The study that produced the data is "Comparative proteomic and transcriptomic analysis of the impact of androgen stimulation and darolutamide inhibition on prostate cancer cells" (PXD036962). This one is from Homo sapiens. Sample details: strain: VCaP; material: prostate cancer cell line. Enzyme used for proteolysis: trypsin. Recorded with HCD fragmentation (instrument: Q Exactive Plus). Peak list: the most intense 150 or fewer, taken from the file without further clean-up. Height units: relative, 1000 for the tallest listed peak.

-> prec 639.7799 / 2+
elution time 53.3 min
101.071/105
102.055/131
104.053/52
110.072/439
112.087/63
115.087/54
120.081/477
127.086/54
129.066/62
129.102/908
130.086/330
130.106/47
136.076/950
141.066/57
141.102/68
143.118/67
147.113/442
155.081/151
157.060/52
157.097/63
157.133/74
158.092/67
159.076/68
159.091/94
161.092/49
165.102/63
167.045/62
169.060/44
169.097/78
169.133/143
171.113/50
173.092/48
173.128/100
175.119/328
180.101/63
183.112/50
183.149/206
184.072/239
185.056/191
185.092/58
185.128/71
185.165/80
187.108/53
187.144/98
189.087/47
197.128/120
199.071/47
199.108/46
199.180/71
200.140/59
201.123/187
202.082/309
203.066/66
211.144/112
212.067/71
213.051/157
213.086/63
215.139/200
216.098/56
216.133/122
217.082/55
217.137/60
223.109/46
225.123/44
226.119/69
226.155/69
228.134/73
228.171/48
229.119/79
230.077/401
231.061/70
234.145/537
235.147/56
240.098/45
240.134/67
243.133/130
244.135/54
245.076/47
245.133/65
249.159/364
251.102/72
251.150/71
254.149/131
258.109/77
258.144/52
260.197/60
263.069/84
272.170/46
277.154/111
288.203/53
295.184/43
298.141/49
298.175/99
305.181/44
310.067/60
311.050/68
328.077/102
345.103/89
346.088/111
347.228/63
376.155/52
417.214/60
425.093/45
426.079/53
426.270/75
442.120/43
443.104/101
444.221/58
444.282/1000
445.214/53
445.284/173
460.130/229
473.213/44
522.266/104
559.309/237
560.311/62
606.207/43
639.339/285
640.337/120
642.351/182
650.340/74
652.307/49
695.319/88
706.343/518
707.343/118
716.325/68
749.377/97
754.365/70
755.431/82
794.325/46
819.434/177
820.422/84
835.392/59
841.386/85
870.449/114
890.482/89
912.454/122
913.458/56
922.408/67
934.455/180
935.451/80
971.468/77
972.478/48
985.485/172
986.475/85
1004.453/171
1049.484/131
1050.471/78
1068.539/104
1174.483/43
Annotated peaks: 444.28 (y4), 129.10 (y1-18), 234.15 (y2), 706.34 (y6), 147.11 (y1), 230.08 (b2), 130.09 (y1-17), 202.08 (a2), 559.31 (y5), 460.13 (b4), 934.46 (y8), 819.43 (y7), 445.28 (y4 isotope), 985.49 (y9-64), 213.05 (b2-17), 1049.48 (y9), 216.13 (y2-18), 707.34 (y6 isotope), 346.09 (internal DDD), 328.08 (b3-17), 443.10 (b4-17), 298.18 (internal PIS), 345.10 (b3), 755.43 (y7-64), 935.45 (y8 isotope), 426.27 (y4-18), 212.07 (b2-18), 347.23 (y3), 560.31 (y5 isotope), 235.15 (y2 isotope), 376.16 (internal DIM(ox)), 104.05 (immonium M), 130.11 (y1-18 isotope), 442.12 (b4-18)
Peptide call: NDDDIM(ox)DPISK - 99%
Chemical formula: C51H83N13O23S; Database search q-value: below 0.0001; Source protein: Serine/threonine-protein phosphatase 4 regulatory subunit 3A (PPP4R3A, Q6IN85); Residues: 705-715; Protein's organism: Homo sapiens; Order not fixed by the main ion series: N1-D2